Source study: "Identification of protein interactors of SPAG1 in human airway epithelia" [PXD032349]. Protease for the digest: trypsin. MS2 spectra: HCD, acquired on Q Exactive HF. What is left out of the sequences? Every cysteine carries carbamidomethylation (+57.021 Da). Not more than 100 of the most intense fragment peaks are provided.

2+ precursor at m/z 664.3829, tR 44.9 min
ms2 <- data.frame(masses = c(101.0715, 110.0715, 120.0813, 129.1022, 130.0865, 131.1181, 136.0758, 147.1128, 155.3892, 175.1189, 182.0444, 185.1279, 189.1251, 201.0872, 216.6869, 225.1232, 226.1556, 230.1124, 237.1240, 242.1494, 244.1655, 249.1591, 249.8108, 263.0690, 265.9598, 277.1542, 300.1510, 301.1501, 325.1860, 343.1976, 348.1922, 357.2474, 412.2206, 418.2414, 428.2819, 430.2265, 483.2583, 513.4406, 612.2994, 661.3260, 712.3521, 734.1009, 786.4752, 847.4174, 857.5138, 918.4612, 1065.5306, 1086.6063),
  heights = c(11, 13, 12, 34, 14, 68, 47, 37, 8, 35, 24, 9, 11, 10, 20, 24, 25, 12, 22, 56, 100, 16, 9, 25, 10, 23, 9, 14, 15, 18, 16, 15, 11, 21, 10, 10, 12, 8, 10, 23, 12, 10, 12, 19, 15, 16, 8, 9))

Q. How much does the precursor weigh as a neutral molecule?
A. 1326.751 Da [(m/z − 1.00728) × 2].

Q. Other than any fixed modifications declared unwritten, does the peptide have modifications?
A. No, there is none to report.

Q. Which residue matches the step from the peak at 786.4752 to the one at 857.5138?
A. The peaks are 71.0386 apart, matching alanine (A) with residue mass 71.0371.

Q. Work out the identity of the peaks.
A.
mz,ion
101.0715,immonium Q
129.1022,y_1-H2O
130.0865,y_1-NH3
147.1128,y_1
225.1232,b_2-NH3
226.1556,y_2-H2O
230.1124,internal ASA
242.1494,b_2
244.1655,y_2
301.1501,internal TQA
325.1860,b_3-H2O
343.1976,b_3
357.2474,y_3
428.2819,y_4
612.2994,b_6-NH3
786.4752,y_8
857.5138,y_9
1086.6063,y_11

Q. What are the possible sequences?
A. LQTQASATVAIPK, probability 0.99